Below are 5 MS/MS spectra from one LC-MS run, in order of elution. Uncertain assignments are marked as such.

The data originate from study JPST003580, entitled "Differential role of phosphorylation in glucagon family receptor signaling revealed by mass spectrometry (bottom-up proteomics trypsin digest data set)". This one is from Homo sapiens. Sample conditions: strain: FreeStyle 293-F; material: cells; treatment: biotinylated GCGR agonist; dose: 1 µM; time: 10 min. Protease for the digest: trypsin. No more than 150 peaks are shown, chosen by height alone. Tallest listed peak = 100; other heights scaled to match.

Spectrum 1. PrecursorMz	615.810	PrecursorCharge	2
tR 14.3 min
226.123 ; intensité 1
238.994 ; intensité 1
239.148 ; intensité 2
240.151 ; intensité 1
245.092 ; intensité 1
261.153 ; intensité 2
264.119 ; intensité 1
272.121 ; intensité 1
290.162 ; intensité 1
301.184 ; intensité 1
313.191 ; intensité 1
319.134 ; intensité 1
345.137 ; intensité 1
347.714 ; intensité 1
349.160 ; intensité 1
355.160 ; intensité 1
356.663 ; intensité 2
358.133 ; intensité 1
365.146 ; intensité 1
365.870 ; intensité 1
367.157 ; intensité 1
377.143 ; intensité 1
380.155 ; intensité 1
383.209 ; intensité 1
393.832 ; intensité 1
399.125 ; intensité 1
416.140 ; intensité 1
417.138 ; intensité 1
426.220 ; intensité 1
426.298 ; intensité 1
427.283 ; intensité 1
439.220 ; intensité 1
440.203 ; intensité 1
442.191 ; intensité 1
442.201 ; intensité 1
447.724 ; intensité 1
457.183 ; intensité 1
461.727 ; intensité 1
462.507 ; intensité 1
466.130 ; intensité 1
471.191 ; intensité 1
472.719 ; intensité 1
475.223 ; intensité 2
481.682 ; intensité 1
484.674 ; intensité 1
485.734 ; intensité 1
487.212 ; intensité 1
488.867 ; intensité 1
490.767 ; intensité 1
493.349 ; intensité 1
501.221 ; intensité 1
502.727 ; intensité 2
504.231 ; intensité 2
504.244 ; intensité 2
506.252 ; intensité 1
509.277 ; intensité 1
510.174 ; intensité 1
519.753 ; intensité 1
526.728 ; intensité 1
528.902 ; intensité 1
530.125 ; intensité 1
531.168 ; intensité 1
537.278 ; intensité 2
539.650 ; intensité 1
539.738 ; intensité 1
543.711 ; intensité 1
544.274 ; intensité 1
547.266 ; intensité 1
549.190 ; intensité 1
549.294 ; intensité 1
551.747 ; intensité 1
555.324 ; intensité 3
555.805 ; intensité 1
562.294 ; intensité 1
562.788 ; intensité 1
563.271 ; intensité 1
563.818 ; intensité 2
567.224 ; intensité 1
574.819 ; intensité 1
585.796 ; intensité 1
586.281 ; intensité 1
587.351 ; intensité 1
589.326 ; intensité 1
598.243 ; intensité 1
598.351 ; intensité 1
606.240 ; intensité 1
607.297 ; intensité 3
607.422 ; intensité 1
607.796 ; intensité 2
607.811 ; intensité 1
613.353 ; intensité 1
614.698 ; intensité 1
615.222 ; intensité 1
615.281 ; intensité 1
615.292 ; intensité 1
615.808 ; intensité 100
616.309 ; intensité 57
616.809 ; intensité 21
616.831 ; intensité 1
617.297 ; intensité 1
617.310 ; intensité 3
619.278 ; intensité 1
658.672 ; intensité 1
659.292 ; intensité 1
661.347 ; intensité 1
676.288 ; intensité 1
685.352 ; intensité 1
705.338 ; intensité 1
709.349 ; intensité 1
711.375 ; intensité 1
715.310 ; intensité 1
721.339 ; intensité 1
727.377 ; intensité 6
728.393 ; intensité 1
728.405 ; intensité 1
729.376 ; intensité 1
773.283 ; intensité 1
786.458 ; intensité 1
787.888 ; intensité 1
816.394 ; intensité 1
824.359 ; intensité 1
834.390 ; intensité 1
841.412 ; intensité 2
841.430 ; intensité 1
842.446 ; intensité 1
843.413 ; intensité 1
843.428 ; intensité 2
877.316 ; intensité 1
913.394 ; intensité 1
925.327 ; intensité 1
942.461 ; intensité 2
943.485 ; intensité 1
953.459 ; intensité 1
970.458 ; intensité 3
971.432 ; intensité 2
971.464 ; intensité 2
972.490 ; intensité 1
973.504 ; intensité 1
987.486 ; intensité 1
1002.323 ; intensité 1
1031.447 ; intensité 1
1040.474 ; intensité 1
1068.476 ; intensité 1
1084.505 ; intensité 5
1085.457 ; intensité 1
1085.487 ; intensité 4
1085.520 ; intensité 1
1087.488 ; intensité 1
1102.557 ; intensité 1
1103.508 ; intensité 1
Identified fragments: none
Peptide candidates: no peptide assigned
Measured neutral mass: 1229.605 Da

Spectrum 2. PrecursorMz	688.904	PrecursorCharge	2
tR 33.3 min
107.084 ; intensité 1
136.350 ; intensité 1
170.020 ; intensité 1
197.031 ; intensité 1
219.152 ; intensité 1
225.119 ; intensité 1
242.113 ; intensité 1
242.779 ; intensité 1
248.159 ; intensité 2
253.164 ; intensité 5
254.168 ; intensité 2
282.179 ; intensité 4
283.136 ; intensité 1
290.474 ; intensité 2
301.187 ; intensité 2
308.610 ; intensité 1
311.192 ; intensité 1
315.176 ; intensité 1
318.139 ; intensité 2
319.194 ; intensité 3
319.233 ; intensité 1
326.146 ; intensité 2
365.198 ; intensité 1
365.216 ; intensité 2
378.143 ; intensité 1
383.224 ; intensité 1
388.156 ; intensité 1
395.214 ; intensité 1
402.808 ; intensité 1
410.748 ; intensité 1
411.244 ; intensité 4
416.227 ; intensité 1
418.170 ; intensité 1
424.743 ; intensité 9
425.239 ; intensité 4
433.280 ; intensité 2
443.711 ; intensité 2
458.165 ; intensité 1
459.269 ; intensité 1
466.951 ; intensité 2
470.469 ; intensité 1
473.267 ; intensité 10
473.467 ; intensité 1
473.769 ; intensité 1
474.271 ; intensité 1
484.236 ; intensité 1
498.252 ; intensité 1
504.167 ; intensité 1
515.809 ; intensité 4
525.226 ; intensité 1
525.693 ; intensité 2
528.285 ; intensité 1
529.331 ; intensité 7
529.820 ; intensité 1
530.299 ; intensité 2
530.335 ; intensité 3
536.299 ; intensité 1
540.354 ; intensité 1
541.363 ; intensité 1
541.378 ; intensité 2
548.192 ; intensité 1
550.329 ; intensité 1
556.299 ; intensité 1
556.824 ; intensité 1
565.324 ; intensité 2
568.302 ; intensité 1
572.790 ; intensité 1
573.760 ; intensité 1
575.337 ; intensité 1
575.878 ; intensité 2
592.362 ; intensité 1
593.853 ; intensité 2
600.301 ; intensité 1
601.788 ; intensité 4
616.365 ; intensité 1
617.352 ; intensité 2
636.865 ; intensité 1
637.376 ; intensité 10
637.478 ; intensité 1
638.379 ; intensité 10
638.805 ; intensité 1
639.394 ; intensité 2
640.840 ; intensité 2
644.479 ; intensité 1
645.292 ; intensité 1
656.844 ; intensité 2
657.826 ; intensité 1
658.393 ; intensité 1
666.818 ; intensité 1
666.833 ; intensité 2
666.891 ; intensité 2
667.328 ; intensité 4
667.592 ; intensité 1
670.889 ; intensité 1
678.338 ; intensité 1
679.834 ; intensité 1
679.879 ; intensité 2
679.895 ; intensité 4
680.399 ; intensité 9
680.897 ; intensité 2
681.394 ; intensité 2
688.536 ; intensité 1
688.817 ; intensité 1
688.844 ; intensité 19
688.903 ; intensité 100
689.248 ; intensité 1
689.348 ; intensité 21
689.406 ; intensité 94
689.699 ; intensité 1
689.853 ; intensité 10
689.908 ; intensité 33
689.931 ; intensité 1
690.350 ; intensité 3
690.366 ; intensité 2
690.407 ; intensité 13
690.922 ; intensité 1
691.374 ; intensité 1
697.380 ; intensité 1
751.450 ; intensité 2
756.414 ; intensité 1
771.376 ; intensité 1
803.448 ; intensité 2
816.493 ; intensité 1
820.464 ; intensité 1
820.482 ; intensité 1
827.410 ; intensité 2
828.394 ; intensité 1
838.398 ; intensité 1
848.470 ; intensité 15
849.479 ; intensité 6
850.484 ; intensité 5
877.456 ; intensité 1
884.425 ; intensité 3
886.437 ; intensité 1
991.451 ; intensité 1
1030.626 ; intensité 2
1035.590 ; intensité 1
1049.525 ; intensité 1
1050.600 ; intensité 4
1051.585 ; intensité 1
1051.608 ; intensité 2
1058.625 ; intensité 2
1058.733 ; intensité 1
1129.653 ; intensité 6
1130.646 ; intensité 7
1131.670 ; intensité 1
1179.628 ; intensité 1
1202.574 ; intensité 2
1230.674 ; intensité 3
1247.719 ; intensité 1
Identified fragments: 248.159 y2 +TK, 319.194 y3 +A, 529.331 y5 +PL, 1050.600 y10, 637.376 b5, 848.470 b7 +PN, 424.743 b7^2, 473.267 b8^2 +P, 1058.625 b9 +L, 1129.653 b10 +A, 565.324 b10^2, 1230.674 b11 +T, 301.187 y3-18, 416.227 b7-17^2, 556.824 b10-17^2, 679.895 p-18^2, 680.399 p-17^2, 688.903 p^2, 282.179 int(PLA), 326.146 int(NPN), 473.769 b8^2+i, 474.271 b8^2+2i, 530.335 y5+i, 680.897 p-17^2+i, 681.394 p-17^2+2i, 689.406 p^2+i, 689.908 p^2+2i, 849.479 b7+i, 850.484 b7+2i, 1051.608 y10+i
Peptide candidates:
1) [Carbamidomethyl]-LRPVNPNPLATK (35%)
2) none of these (65%)
Measured neutral mass: 1375.793 Da

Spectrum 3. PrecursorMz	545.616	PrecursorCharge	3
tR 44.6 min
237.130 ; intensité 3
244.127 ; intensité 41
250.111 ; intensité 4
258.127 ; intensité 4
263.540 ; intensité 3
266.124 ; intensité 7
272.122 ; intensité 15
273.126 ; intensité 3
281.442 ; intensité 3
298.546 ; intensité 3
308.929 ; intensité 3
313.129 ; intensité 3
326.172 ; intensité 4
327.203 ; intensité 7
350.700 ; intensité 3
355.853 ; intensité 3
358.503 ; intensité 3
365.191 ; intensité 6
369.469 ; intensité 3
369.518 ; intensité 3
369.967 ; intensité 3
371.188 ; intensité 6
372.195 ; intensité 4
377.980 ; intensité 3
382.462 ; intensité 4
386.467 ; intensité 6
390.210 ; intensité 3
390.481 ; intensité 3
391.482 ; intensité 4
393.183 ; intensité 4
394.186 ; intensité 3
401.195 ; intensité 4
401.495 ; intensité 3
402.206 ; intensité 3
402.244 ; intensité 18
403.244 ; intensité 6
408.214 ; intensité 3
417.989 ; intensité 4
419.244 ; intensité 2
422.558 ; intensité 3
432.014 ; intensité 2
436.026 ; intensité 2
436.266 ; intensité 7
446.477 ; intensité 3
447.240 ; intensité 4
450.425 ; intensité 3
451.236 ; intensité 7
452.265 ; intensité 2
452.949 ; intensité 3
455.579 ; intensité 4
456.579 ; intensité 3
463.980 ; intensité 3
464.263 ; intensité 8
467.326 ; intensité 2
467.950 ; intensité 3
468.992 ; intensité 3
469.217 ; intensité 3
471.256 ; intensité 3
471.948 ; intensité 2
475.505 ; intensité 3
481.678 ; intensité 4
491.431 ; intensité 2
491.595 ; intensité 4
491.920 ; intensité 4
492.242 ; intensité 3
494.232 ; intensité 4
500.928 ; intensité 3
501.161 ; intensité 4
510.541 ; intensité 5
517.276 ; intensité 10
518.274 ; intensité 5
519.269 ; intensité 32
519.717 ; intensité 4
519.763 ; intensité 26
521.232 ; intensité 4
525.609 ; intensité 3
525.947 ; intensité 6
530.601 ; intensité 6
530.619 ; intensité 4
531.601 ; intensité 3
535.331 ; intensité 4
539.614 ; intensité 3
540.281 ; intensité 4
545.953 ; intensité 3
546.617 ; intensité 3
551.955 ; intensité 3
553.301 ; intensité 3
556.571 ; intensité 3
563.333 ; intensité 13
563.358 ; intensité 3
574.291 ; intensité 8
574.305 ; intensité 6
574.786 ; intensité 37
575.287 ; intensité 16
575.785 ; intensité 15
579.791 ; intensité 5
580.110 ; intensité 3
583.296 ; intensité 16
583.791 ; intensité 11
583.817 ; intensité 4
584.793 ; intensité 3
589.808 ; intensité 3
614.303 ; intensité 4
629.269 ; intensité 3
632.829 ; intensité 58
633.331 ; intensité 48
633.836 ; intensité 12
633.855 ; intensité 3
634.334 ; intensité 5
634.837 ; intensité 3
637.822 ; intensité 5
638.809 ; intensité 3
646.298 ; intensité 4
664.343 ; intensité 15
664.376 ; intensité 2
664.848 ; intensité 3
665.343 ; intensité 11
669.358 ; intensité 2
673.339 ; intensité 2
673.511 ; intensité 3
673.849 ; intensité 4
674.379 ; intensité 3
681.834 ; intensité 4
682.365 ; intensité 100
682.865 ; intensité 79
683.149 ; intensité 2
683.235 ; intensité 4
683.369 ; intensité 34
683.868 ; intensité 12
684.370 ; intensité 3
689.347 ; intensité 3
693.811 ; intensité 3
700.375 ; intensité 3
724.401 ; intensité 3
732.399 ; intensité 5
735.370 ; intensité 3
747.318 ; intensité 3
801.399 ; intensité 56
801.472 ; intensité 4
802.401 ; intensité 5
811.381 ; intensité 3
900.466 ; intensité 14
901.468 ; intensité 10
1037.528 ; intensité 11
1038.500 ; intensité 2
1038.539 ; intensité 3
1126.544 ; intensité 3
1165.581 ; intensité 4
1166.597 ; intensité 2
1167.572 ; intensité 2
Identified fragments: 402.244 y4, 517.276 y5 +D, 664.343 y6 +F, 801.399 y7 +H, 900.466 y8 +V, 1037.528 y9 +H, 519.269 y9^2, 1165.581 y10 +Q, 583.296 y10^2, 632.829 y11^2 +V, 682.365 y12^2 +V, 272.122 b2 +[Carbamidomethyl]-DV, 371.188 b3 +V, 735.370 b6 +VQH, 574.291 y10-18^2, 574.786 y10-17^2, 673.849 y12-17^2, 244.127 a2, 539.614 p-18^3, 266.124 int(QH), 327.203 int(VVQ), 365.191 int(VQH), 464.263 int(VVQH), 273.126 b2+i, 403.244 y4+i, 575.287 y10-17^2+i, 575.785 y10-17^2+2i, 633.331 y11^2+i, 633.836 y11^2+2i, 634.334 y11^2+3i, 665.343 y6+i, 682.865 y12^2+i, 683.369 y12^2+2i, 683.868 y12^2+3i, 802.401 y7+i, 901.468 y8+i, 1038.539 y9+i
Peptide candidates:
1) [Carbamidomethyl]-DVVVQHVHFDGLGR (45%)
2) D[Carbamidomethyl]VVVQHVHFDGLGR (20%)
3) none of these (35%)
Too few site-determining ions to place the modification firmly.
Measured neutral mass: 1633.826 Da

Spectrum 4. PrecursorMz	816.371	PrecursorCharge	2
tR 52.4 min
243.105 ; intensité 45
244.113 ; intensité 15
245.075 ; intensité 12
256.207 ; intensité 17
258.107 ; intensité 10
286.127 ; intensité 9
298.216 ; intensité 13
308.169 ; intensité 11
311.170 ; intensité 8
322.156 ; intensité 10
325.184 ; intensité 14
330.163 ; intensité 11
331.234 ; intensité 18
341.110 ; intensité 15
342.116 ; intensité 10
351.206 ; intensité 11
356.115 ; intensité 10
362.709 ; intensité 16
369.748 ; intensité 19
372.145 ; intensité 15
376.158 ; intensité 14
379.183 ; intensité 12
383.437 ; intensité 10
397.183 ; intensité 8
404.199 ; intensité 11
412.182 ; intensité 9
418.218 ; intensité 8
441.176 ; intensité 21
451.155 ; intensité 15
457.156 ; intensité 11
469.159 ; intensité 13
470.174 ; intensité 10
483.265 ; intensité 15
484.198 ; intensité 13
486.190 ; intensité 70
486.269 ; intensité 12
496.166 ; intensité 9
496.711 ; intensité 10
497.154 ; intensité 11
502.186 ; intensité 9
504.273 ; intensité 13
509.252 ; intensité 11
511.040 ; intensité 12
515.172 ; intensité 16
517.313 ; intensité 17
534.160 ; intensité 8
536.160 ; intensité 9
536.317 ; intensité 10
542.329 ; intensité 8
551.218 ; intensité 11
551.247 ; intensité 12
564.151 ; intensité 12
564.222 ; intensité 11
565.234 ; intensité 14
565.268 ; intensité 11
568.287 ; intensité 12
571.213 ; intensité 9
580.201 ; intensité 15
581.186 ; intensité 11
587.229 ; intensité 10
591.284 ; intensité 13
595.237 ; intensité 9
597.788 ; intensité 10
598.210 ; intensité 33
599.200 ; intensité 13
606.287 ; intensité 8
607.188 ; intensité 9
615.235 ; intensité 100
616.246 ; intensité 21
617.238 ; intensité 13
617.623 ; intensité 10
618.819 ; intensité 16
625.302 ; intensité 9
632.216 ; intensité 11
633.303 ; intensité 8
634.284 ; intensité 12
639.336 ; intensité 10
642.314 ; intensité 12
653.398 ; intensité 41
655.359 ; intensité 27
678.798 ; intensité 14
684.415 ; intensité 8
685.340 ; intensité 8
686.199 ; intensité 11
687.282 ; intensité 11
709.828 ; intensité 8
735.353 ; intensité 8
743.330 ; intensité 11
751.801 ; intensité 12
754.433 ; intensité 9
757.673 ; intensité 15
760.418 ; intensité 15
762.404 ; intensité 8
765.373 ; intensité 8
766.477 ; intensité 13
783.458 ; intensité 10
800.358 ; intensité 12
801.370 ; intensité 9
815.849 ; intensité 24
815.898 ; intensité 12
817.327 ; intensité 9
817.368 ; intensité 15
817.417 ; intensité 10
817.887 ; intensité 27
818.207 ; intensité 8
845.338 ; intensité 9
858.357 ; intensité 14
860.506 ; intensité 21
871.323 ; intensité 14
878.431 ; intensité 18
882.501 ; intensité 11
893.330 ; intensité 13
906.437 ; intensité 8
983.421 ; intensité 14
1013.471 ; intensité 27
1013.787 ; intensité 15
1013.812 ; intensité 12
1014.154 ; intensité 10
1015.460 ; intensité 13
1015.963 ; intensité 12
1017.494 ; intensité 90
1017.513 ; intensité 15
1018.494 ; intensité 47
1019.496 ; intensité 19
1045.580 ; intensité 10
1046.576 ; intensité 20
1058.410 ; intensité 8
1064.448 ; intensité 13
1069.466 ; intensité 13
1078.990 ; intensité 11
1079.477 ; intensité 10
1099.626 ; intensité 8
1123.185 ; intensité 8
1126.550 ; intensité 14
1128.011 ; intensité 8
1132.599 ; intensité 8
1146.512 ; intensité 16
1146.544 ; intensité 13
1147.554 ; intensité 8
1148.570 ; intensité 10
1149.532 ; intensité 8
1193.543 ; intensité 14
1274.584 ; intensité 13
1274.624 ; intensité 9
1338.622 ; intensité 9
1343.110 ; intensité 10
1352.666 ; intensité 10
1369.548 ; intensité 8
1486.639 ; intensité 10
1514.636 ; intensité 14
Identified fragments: 331.234 y3 +LAK, 517.313 y4 +W, 760.418 y6 +GW, 1017.494 y8 +PC[Carbamidomethyl], 509.252 y8^2, 1146.544 y9 +E, 1274.584 y10 +Q, 243.105 b2 +[Carbamidomethyl]-AN, 486.190 b4 +DQ, 615.235 b5 +E, 565.268 y9-17^2, 1486.639 y12-17, 743.330 y12-18^2, 341.110 b3-17, 469.159 b4-17, 598.210 b5-17, 800.358 int(PC[Carbamidomethyl]GWWL), 1018.494 y8+i, 1019.496 y8+2i, 1147.554 y9+i
Peptide candidates:
1) [Carbamidomethyl]-ANDQEPC[Carbamidomethyl]GWWLAK (65%)
2) none of these (35%)
Measured neutral mass: 1630.727 Da

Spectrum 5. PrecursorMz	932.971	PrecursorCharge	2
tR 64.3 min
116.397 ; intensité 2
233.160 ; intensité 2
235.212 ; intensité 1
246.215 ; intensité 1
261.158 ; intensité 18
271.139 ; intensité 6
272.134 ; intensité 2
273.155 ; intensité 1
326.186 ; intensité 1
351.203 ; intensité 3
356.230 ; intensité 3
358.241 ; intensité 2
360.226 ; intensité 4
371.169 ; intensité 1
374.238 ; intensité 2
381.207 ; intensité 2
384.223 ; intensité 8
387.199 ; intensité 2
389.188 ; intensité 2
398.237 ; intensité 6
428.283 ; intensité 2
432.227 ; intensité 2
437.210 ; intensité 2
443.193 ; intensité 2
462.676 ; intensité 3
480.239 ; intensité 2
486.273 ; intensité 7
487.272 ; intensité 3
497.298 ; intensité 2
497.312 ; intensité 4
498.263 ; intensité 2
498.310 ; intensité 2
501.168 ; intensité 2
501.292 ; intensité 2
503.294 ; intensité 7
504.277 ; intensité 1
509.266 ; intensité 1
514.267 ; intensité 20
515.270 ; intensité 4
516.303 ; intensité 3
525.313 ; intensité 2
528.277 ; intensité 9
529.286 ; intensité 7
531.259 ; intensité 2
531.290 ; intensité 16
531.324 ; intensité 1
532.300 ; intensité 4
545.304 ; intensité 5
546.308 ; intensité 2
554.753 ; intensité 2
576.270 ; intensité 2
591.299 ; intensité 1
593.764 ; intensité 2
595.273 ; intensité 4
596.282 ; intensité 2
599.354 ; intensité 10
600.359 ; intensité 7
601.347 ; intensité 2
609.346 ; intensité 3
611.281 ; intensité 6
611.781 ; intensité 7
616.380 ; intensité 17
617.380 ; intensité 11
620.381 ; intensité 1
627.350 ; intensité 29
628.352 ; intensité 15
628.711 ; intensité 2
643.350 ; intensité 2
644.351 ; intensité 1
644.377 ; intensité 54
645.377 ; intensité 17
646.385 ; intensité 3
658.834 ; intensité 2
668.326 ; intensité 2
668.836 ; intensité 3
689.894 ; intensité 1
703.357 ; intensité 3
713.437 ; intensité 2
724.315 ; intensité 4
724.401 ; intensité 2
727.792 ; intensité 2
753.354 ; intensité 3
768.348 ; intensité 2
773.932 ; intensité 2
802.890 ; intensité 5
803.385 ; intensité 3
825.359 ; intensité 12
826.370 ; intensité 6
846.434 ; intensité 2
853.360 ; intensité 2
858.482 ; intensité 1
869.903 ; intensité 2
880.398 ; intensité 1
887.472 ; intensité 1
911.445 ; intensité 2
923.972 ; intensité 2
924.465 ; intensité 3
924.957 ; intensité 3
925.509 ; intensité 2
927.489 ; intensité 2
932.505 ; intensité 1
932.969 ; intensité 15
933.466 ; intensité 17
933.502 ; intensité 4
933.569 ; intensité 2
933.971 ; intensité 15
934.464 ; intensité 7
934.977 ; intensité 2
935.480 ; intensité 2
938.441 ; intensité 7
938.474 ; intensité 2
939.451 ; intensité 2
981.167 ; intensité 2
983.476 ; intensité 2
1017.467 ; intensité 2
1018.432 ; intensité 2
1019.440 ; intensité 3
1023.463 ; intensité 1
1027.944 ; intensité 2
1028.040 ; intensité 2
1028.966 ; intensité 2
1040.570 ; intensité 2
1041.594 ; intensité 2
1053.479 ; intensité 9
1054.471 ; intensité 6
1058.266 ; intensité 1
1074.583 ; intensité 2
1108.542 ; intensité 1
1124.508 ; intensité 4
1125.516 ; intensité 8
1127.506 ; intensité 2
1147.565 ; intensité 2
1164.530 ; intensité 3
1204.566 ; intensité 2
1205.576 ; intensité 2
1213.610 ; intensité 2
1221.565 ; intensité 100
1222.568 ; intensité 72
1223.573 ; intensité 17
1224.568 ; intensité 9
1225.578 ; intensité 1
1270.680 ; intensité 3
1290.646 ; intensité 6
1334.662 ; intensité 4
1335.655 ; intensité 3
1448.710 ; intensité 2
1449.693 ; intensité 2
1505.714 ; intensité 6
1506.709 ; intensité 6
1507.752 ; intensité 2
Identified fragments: 480.239 y3 +E[Carbamidomethyl]FK, 595.273 y4 +D, 724.315 y5 +E, 825.359 y6 +T, 938.441 y7 +I, 1053.479 y8 +D, 1124.508 y9 +A, 1221.565 y10 +P, 611.281 y10^2, 1334.662 y11 +L, 1448.710 y12 +N, 1505.714 y13 +G, 753.354 y13^2, 802.890 y14^2 +V, 261.158 b2 +LF, 360.226 b3 +V, 531.290 b5 +GN, 644.377 b6 +L, 927.489 b9 +PAD, 1040.570 b10 +I, 1270.680 b12 +TE, 514.267 b5-17, 627.350 b6-17, 724.401 b7-17, 233.160 a2, 503.294 a5, 616.380 a6, 923.972 p-18^2, 924.465 p-17^2, 932.969 p^2, 271.139 int(VGN), 384.223 int(VGNL), 515.270 b5-17+i, 596.282 y4+i, 611.781 y10^2+i, 617.380 a6+i, 628.352 b6-17+i, 645.377 b6+i, 646.385 b6+2i, 803.385 y14^2+i, 826.370 y6+i, 933.466 p^2+i, 933.971 p^2+2i, 939.451 y7+i, 1222.568 y10+i, 1223.573 y10+2i, 1224.568 y10+3i, 1335.655 y11+i, 1506.709 y13+i
Peptide candidates:
1) LFVGNLPADITEDE[Carbamidomethyl]FK (45%)
2) LFVGNLPADITEDEFK[Carbamidomethyl] (10%)
3) LFVGNLPADITED[Carbamidomethyl]EFK (5%)
4) none of these (40%)
Too few site-determining ions to place the modification firmly.
Measured neutral mass: 1863.927 Da